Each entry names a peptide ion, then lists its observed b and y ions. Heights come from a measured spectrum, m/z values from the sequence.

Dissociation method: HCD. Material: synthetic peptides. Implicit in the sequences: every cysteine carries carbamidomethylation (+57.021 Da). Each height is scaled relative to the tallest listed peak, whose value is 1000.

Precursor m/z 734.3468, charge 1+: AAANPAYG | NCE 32
143.0815 ... 200 <b2>
214.1186 ... 110 <b3>
239.1026 ... 510 <y2>
310.1397 ... 150 <y3>
328.1616 ... 300 <b4>
407.1925 ... 1000 <y4>
425.2143 ... 150 <b5>
496.2514 ... 180 <b6>
659.3148 ... 90 <b7>

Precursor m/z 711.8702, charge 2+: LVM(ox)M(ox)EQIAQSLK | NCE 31
147.1128 ... 320 <y1>
213.1598 ... 390 <b2>
260.1969 ... 170 <y2>
347.2289 ... 530 <y3>
360.1952 ... 370 <b3>
475.2875 ... 320 <y4>
507.2306 ... 60 <b4>
532.2762 ... 80 <y9^2>
546.3246 ... 1000 <y5>
605.7939 ... 880 <y10^2>
636.2731 ... 70 <b5>
655.3282 ... 140 <y11^2>
659.4086 ... 500 <y6>
764.3317 ... 140 <b6>
787.4672 ... 520 <y7>
877.4158 ... 80 <b7>
916.5098 ... 760 <y8>
948.4529 ... 80 <b8>
1063.5452 ... 570 <y9>
1210.5806 ... 330 <y10>
1309.6490 ... 20 <y11>

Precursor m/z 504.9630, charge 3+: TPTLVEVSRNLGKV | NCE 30
118.0863 ... 123 <y1>
199.1077 ... 431 <b2>
246.1812 ... 77 <y2>
300.1554 ... 92 <b3>
303.2027 ... 77 <y3>
387.2350 ... 46 <y7^2>
413.2395 ... 77 <b4>
436.7693 ... 108 <y8^2>
492.2797 ... 77 <b9^2>
501.2906 ... 354 <y9^2>
512.3079 ... 31 <b5>
549.3011 ... 62 <b10^2>
550.8248 ... 754 <y10^2>
605.8431 ... 15 <b11^2>
607.3668 ... 569 <y11^2>
634.3539 ... 46 <b12^2>
641.3505 ... 31 <b6>
657.8906 ... 1000 <y12^2>
686.4308 ... 31 <y6>
698.4014 ... 77 <b13^2>
706.4170 ... 246 <y13^2>
773.4628 ... 123 <y7>
872.5312 ... 92 <y8>
983.5520 ... 77 <b9>
1001.5738 ... 154 <y9>
1097.5950 ... 15 <b10>
1100.6422 ... 77 <y10>

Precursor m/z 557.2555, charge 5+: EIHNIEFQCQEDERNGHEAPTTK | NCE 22
147.1128 ... 10 <y1>
368.6848 ... 70 <b6^2>
413.8741 ... 90 <y11^3>
442.2191 ... 50 <b7^2>
494.2358 ... 20 <b4>
506.2484 ... 40 <b8^2>
537.9167 ... 180 <y14^3>
586.2637 ... 30 <b9^2>
591.2603 ... 1000 <y15^3>
607.3198 ... 20 <b5>
620.3074 ... 80 <y11^2>
633.9465 ... 500 <y16^3>
682.9693 ... 850 <y17^3>
725.9835 ... 70 <y18^3>
736.3624 ... 140 <b6>
742.3422 ... 30 <y13^2>
883.4308 ... 20 <b7>
886.3868 ... 20 <y15^2>

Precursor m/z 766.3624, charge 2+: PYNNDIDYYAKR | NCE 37
175.1190 ... 560 <y1>
261.1234 ... 370 <b2>
303.2139 ... 100 <y2>
374.2510 ... 150 <y3>
375.1663 ... 170 <b3>
408.2060 ... 10 <y6^2>
464.7480 ... 10 <y7^2>
489.2092 ... 40 <b4>
537.3143 ... 190 <y4>
604.2361 ... 140 <b5>
636.3044 ... 20 <y10^2>
700.3777 ... 1000 <y5>
717.3203 ... 10 <b6>
717.8361 ... 10 <y11^2>
815.4046 ... 510 <y6>
832.3472 ... 20 <b7>
928.4887 ... 530 <y7>
1043.5156 ... 270 <y8>
1157.5586 ... 310 <y9>
1271.6014 ... 530 <y10>
1434.6648 ... 230 <y11>

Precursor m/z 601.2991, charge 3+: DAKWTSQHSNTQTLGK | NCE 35
147.1128 ... 520 <y1>
187.0713 ... 210 <b2>
204.1343 ... 1000 <y2>
315.1663 ... 120 <b3>
317.2183 ... 290 <y3>
418.2660 ... 240 <y4>
477.7250 ... 50 <b8^2>
493.2567 ... 260 <y9^2>
501.2456 ... 190 <b4>
521.2410 ... 50 <b9^2>
546.3246 ... 60 <y5>
557.2860 ... 80 <y10^2>
578.2625 ... 70 <b10^2>
600.8020 ... 730 <y11^2>
602.2933 ... 80 <b5>
628.7864 ... 70 <b11^2>
647.3723 ... 110 <y6>
651.3259 ... 430 <y12^2>
689.3253 ... 50 <b6>
692.8157 ... 60 <b12^2>
743.3395 ... 50 <b13^2>
744.3655 ... 570 <y13^2>
761.4152 ... 170 <y7>
808.4130 ... 100 <y14^2>
817.3839 ... 60 <b7>
848.4472 ... 400 <y8>
985.5061 ... 180 <y9>
1200.5967 ... 30 <y11>

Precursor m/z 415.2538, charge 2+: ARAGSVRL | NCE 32
132.1019 ... 143 <y1>
228.1455 ... 143 <b2>
349.7065 ... 286 <b7^2>
443.2361 ... 357 <b5>
531.3250 ... 286 <y5>
542.3045 ... 428 <b6>
602.3621 ... 1000 <y6>

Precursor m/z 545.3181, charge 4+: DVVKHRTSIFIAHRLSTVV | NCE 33
118.0863 ... 1000 <y1>
215.1026 ... 370 <b2>
217.1547 ... 123 <y2>
314.1711 ... 68 <b3>
368.2166 ... 41 <b6^2>
442.2660 ... 27 <b4>
462.2565 ... 68 <b8^2>
498.3035 ... 55 <y9^2>
518.7985 ... 233 <b9^2>
554.3180 ... 151 <b14^3>
579.3250 ... 41 <b5>
592.0127 ... 82 <b15^3>
592.3328 ... 562 <b10^2>
621.0234 ... 589 <b16^3>
622.3671 ... 82 <y16^3>
648.8748 ... 219 <b11^2>
654.7059 ... 986 <b17^3>
674.4196 ... 41 <y6>
684.3933 ... 178 <b12^2>
687.7287 ... 164 <b18^3>
735.4260 ... 41 <b6>
752.9228 ... 82 <b13^2>
811.4785 ... 137 <y7>
882.5156 ... 68 <y8>
931.0314 ... 55 <b16^2>
981.5552 ... 151 <b17^2>
1036.5898 ... 41 <b9>
1183.6582 ... 27 <b10>

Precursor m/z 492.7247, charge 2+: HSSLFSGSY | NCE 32
182.0812 ... 1000 <y1>
225.0982 ... 60 <b2>
269.1132 ... 290 <y2>
330.1610 ... 20 <b6^2>
402.1878 ... 10 <b8^2>
425.2143 ... 50 <b4>
572.2827 ... 100 <b5>
659.3148 ... 80 <b6>
716.3362 ... 210 <b7>
803.3682 ... 170 <b8>

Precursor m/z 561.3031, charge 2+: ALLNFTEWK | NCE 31
147.1128 ... 110 <y1>
185.1284 ... 780 <b2>
298.2125 ... 70 <b3>
333.1921 ... 430 <y2>
462.2347 ... 110 <y3>
469.2425 ... 40 <y7^2>
563.2824 ... 280 <y4>
710.3508 ... 450 <y5>
824.3937 ... 910 <y6>
937.4778 ... 1000 <y7>
1050.5619 ... 30 <y8>

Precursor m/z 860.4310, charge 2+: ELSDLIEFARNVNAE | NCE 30
148.0604 ... 120 <y1>
219.0975 ... 160 <y2>
243.1339 ... 290 <b2>
330.1660 ... 50 <b3>
333.1405 ... 140 <y3>
445.1929 ... 390 <b4>
546.2518 ... 20 <y5>
558.2770 ... 420 <b5>
587.8088 ... 20 <b10^2>
644.8303 ... 40 <b11^2>
671.3610 ... 90 <b6>
694.3644 ... 20 <b12^2>
702.3529 ... 320 <y6>
773.3900 ... 360 <y7>
786.9045 ... 40 <b14^2>
800.4036 ... 50 <b7>
920.4584 ... 510 <y8>
947.4720 ... 20 <b8>
1049.5011 ... 1000 <y9>
1162.5851 ... 650 <y10>
1174.6102 ... 80 <b10>
1275.6692 ... 150 <y11>
1288.6532 ... 80 <b11>
1387.7216 ... 140 <b12>
1390.6962 ... 90 <y12>
1477.7281 ... 170 <y13>
1501.7645 ... 50 <b13>

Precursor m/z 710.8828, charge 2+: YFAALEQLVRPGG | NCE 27
230.1135 ... 870 <y3>
311.1390 ... 790 <b2>
382.1761 ... 770 <b3>
386.2146 ... 1000 <y4>
453.2133 ... 350 <b4>
484.7798 ... 20 <y9^2>
485.2831 ... 510 <y5>
520.2984 ... 20 <y10^2>
555.8170 ... 20 <y11^2>
566.2973 ... 150 <b5>
596.3297 ... 170 <b10^2>
598.3671 ... 330 <y6>
629.3511 ... 10 <y12^2>
695.3399 ... 90 <b6>
726.4257 ... 490 <y7>
823.3985 ... 70 <b7>
855.4683 ... 870 <y8>
936.4825 ... 100 <b8>
968.5524 ... 600 <y9>
1035.5509 ... 80 <b9>
1039.5895 ... 470 <y10>
1110.6266 ... 690 <y11>
1191.6521 ... 510 <b10>
1257.6949 ... 40 <y12>

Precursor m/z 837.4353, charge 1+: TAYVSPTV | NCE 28
173.0921 ... 40 <b2>
219.1339 ... 110 <y2>
316.1867 ... 1000 <y3>
336.1554 ... 450 <b3>
403.2187 ... 590 <y4>
435.2238 ... 150 <b4>
502.2871 ... 40 <y5>
522.2559 ... 230 <b5>
619.3086 ... 30 <b6>
665.3505 ... 40 <y6>
720.3563 ... 30 <b7>